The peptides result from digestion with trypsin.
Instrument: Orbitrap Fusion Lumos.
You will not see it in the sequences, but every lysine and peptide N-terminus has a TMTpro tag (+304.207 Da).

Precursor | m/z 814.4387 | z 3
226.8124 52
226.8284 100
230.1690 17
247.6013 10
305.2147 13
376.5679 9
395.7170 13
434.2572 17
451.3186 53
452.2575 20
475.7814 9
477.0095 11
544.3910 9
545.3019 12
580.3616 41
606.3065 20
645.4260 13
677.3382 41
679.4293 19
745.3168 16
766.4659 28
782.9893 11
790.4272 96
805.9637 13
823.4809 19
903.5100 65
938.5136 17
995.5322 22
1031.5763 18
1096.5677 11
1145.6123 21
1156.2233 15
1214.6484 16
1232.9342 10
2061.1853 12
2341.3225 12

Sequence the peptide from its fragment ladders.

The precursor ion at m/z 814.4387 carries charge 3+, so its neutral mass is 2440.294 Da.

The y series is read from the C-terminus and starts from water plus a proton (19.018):
y1 451.3186: +432.3008 = K(+304.21)
y2 580.3616: +129.0430 = E
y3 679.4293: +99.0677 = V
y4 766.4659: +87.0366 = S
y5 823.4809: +57.0150 = G
y6 938.5136: +115.0327 = perhaps D
y7 995.5322: +57.0186 = G
y8 1096.5677: +101.0355 = T
Gap between the last y ion and the whole peptide (MH+): 1344.73 = a gap of unknown composition

In the b series, reading runs from the N-terminus and begins at a proton (1.007):
b1 434.2572: +433.2499 = E with the terminal +304.21
b3 606.3065: +172.0493 = maybe D + G; order not shown
b4 677.3382: +71.0317 = A
b5 790.4272: +113.0890 = L/I
b6 903.5100: +113.0828 = L/I
b7 1031.5763: +128.0663 = Q
b ion 1145.6123: +114.0360 = perhaps N, or G + G

Given the precursor mass, the b ion at 1145.6123 and the y ion at 1096.5677 break bonds that are 200.13 apart: maybe L/I + S, or T + V; order not shown

Putting the steps together: E<gap 172.0493>ALLQ<gap 114.0360><gap 200.13>TG<gap 115.0327>GSVEK. This is not a full sequence. L = Leu or Ile.

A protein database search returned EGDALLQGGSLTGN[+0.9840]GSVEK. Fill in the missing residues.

The gap of 172.0493 is GD, calculated 172.048.
The gap of 114.0360 is GG, calculated 114.043.
The gap of 200.13 is SL, calculated 200.116.
The gap of 115.0327 is N[+0.9840], calculated 115.027.
Total: 2440.294 Da calculated, 2440.294 Da from the precursor.

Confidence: 99%
Matched peaks: 790.4272 -> b5+ | 903.5100 -> b6+ | 451.3186 -> y1+ | 580.3616 -> y2+ | 677.3382 -> b4+ | 766.4659 -> y4+ | 995.5322 -> y7+ | 1145.6123 -> b9+ | 606.3065 -> b3+ | 823.4809 -> y5+ | 679.4293 -> y3+ | 1031.5763 -> b7+ | 938.5136 -> y6+ | 434.2572 -> b1+ | 1214.6484 -> b10-H2O+ | 305.2147 -> cleaved tag | 1096.5677 -> y8+